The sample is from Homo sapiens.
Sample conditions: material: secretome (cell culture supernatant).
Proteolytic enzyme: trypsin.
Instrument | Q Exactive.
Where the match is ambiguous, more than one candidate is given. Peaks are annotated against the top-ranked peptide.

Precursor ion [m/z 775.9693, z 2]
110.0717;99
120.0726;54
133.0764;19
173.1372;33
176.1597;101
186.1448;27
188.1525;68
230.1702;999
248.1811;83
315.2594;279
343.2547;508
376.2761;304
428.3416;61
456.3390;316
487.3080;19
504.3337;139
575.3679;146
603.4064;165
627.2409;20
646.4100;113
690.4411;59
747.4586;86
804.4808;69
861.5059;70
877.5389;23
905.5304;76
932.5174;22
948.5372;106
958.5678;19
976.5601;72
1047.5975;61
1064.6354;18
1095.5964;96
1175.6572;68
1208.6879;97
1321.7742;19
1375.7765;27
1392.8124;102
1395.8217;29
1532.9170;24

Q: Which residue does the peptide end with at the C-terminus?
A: Lysine (K).

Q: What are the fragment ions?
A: 230.1702 = tag ion; 343.2547 = b1; 456.3390 = b2; 376.2761 = y1; 315.2594 = a1; 603.4064 = b3; 575.3679 = y3; 504.3337 = y2; 646.4100 = y4; 948.5372 = y7; 1208.6879 = y9; 1095.5964 = y8; 747.4586 = y5; 905.5304 = b6; 976.5601 = b7; 861.5059 = y6; 804.4808 = b5; 1175.6572 = b9; 1047.5975 = b8; 428.3416 = a2; 690.4411 = b4; 877.5389 = a6; 487.3080 = y2-NH3; 958.5678 = b7-H2O

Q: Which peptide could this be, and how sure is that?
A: (+229.16)-LLFSNTAAQK(+229.16)
Confidence: secure, 99%

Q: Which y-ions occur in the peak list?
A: y1, y2, y3, y4, y5, y6, y7, y8 and y9.

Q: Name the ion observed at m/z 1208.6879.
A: m/z: 1208.6879 | Ion: y9 | Description: the last 9 residues (LFSNTAAQK), charge 1+

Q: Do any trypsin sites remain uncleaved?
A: Count: 0.